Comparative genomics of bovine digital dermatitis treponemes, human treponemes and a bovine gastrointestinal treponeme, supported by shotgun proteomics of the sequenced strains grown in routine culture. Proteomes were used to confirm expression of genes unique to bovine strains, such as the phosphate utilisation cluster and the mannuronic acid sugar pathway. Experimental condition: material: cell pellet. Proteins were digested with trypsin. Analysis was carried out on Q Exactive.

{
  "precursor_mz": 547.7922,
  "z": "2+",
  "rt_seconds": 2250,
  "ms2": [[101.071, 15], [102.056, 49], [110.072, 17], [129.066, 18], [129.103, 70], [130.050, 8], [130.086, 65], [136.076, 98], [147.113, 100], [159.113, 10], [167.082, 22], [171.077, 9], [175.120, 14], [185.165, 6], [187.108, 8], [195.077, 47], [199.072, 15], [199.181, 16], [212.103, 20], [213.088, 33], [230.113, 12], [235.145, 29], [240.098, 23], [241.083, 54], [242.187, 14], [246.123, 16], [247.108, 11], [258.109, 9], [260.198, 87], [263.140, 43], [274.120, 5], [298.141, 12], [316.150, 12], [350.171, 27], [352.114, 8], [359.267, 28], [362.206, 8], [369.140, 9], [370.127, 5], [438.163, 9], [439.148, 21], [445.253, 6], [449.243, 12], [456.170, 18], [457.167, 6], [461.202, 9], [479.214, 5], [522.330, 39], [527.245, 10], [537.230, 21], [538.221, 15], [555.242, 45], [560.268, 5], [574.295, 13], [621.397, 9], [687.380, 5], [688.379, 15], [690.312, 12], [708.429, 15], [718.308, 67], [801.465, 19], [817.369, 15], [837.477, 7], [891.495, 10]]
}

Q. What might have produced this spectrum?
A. QEESVYVLK (prob. 99%)

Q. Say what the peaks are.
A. 147.113 y1 | 260.198 y2 | 359.267 y3 | 522.330 y4 | 621.397 y5 | 708.429 y6 | 837.477 y7 | 258.109 b2 | 129.103 y1-H2O | 130.086 y1-NH3 | 242.187 y2-H2O | 240.098 b2-H2O | 241.083 b2-NH3 | 369.140 b3-H2O | 370.127 b3-NH3 | 456.170 b4-H2O | 555.242 b5-H2O | 718.308 b6-H2O | 817.369 b7-H2O | 101.071 a1 | 230.113 a2 | 159.113 int SV-CO | 187.108 int SV | 235.145 int VY-CO | 263.140 int VY | 298.141 int ESV-H2O | 316.150 int ESV | 350.171 int SVY | 362.206 int VYV | 449.243 int SVYV | 479.214 int ESVY | 102.056 Imm-E | 136.076 Imm-Y

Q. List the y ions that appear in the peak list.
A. y1, y2, y3, y4, y5, y6 and y7.

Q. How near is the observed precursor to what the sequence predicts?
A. Expected m/z 547.7900; deviation +3.9 ppm.

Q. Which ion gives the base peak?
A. That peak, m/z 147.113, is y1: the last residue (K), charge 1+.